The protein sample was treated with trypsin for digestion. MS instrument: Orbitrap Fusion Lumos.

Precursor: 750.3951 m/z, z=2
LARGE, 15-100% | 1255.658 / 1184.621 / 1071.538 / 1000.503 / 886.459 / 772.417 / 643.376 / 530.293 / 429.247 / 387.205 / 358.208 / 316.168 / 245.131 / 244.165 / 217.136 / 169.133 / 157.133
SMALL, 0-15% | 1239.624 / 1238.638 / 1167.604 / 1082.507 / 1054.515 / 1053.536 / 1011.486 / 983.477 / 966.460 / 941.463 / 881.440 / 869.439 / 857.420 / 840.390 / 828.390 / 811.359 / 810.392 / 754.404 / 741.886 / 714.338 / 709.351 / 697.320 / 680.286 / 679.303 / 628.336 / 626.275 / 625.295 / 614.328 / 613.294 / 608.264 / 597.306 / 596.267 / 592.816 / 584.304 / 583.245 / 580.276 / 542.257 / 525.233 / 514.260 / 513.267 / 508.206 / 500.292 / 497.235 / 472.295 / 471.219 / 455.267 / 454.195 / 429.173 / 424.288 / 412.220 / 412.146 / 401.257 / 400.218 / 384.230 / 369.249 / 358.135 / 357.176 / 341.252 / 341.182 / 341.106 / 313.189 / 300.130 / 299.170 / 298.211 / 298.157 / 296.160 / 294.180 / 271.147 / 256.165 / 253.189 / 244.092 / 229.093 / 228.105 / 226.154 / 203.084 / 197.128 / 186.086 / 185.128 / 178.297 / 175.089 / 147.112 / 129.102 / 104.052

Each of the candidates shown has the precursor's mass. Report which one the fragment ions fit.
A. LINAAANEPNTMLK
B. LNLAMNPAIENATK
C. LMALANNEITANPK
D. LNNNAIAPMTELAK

It is C, LMALANNEITANPK. Matches (b and y ions) = 1 for A, 2 for B, 19 for C and 1 for D.

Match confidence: firm, 99%
Fragment ions: [(147.112, "y(1)"), (244.165, "y(2)"), (358.208, "y(3)"), (530.293, "y(5)"), (643.376, "y(6)"), (772.417, "y(7)"), (886.459, "y(8)"), (1000.503, "y(9)"), (1184.621, "y(11)"), (592.816, "y(11)^2"), (1255.658, "y(12)"), (628.336, "y(12)^2"), (245.131, "b(2)"), (316.168, "b(3)"), (429.247, "b(4)"), (500.292, "b(5)"), (614.328, "b(6)"), (857.420, "b(8)"), (1071.538, "b(10)"), (129.102, "y(1)-H2O"), (226.154, "y(2)-H2O"), (341.182, "y(3)-NH3"), (412.220, "y(4)-NH3"), (513.267, "y(5)-NH3"), (754.404, "y(7)-H2O"), (869.439, "y(8)-NH3"), (983.477, "y(9)-NH3"), (1167.604, "y(11)-NH3"), (584.304, "y(11)-NH3^2"), (298.157, "b(3)-H2O"), (597.306, "b(6)-NH3"), (840.390, "b(8)-NH3"), (1053.536, "b(10)-H2O"), (1054.515, "b(10)-NH3"), (217.136, "a(2)"), (401.257, "a(4)"), (472.295, "a(5)"), (741.886, "parent-NH3^2"), (157.133, "internal AL-CO"), (175.089, "internal MA-CO"), (185.128, "internal AL"), (186.086, "internal AN"), (203.084, "internal MA"), (229.093, "internal NN"), (244.092, "internal NE"), (256.165, "internal ALA"), (299.170, "internal LAN"), (300.130, "internal ANN"), (357.176, "internal NEI"), (358.135, "internal NNE"), (387.205, "internal MALA"), (400.218, "internal ITAN"), (429.173, "internal ANNE"), (471.219, "internal NNEI"), (104.052, "immonium M")]